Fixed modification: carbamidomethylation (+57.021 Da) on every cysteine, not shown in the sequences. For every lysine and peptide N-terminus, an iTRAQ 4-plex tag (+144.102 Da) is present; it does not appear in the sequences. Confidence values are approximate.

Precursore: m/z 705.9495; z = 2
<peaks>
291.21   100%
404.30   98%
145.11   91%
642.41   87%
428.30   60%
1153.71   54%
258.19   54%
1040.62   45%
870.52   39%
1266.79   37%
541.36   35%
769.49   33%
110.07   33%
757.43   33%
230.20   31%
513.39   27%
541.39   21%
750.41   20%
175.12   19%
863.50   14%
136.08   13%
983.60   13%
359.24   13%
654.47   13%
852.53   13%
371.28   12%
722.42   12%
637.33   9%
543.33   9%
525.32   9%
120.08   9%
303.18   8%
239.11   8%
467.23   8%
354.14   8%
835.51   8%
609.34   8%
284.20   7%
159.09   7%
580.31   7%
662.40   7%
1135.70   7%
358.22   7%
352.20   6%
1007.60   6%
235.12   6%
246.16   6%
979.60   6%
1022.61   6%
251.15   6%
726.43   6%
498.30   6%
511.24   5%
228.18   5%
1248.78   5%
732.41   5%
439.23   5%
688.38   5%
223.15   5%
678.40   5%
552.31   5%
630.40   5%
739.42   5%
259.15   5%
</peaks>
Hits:
1. ILGLLDTHLK: 99%
Mods: only the fixed ones
Elemental formula: C60[13C]6H115N15[15N]2O16
Theoretical neutral mass: 1409.8850 Da
Precursor error: -0.4 ppm
Fragment assignments: 291.21 [y1], 404.30 [y2], 541.36 [y3], 642.41 [y4], 757.43 [y5], 870.52 [y6], 983.60 [y7], 1040.62 [y8], 1153.71 [y9], 258.19 [b1], 371.28 [b2], 428.30 [b3], 541.39 [b4], 654.47 [b5], 769.49 [b6], 1007.60 [b8], 739.42 [y5-H2O], 1022.61 [y8-H2O], 1135.70 [y9-H2O], 852.53 [b7-H2O], 230.20 [a1], 513.39 [a4], 979.60 [a8], 223.15 [HL-CO internal], 239.11 [TH internal], 251.15 [HL internal], 284.20 [LGL internal], 352.20 [THL internal], 354.14 [DTH internal], 467.23 [LDTH internal], 110.07 [immonium H], 145.11 [whole tag]

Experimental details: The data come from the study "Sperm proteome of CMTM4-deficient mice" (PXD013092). Species of origin: Mus musculus. Conditions of this sample: material: sperm; itraq mix: Cmtm4 knockout and wild type. Enzymatic digestion was performed using trypsin. Spectrometer: Q Exactive.